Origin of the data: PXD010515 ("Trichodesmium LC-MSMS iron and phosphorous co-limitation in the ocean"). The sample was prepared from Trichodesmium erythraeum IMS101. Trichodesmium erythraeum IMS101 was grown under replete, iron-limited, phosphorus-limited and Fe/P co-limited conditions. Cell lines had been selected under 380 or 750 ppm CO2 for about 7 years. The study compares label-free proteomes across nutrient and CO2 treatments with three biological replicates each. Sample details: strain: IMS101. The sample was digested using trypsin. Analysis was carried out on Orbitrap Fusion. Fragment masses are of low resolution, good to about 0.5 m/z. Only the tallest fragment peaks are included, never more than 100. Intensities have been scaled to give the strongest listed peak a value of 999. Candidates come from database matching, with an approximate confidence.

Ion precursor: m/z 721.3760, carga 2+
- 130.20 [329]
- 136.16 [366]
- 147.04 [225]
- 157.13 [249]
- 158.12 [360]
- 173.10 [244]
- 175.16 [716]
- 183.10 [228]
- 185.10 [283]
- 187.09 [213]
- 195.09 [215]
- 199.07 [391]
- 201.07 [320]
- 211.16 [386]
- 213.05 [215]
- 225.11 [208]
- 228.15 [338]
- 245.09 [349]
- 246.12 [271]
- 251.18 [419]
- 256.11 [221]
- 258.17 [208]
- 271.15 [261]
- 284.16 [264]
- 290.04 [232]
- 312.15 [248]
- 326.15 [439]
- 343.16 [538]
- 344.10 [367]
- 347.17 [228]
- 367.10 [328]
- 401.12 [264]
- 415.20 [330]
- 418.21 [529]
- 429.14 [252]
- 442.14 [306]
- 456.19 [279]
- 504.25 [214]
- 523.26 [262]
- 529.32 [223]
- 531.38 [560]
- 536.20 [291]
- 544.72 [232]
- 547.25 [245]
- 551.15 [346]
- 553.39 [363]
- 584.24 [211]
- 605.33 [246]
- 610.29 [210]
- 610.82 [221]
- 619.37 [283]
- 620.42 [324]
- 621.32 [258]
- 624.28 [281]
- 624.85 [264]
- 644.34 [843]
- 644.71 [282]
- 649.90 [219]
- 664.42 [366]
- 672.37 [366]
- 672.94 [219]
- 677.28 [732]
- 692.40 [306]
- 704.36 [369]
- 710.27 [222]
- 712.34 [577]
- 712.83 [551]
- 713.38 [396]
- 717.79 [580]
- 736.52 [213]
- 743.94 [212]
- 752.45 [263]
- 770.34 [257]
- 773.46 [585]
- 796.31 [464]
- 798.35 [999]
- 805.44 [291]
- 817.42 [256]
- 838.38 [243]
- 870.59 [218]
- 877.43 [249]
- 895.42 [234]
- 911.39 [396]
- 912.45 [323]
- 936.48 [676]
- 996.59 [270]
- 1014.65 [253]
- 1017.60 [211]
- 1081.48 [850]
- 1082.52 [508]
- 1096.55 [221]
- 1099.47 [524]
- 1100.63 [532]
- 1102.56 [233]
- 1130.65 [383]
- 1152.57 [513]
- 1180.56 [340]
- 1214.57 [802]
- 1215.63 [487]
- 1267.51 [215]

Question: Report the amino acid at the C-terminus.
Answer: Arginine, i.e. R.

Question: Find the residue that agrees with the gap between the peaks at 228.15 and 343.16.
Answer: With a residue mass of 115.03, aspartate (D) matches the gap of 115.01.

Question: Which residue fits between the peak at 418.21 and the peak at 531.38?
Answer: A residue mass of 113.08, that of leucine or isoleucine (L/I), matches the observed gap of 113.17.

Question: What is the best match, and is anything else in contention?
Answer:
  ARDYYEILGVSR | 0.99

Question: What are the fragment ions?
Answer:
798.35  b(6)
1081.48  b(9)
644.34  y(6)
1214.57  y(10)
175.16  y(1)
936.48  y(8)
773.46  y(7)
712.34  parent-H2O++
531.38  y(5)
343.16  b(3)
418.21  y(4)
1099.47  y(9)
1082.52  b(9) 13C
1215.63  y(10) 13C
326.15  b(3)-NH3
911.39  b(7)
136.16  imm. Y
1180.56  b(10)
228.15  b(2)
770.34  a(6)
157.13  y(1)-H2O
1267.51  b(11)

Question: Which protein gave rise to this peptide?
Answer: Chaperone protein DnaJ (dnaJ, Q114R3), residues 2 to 13.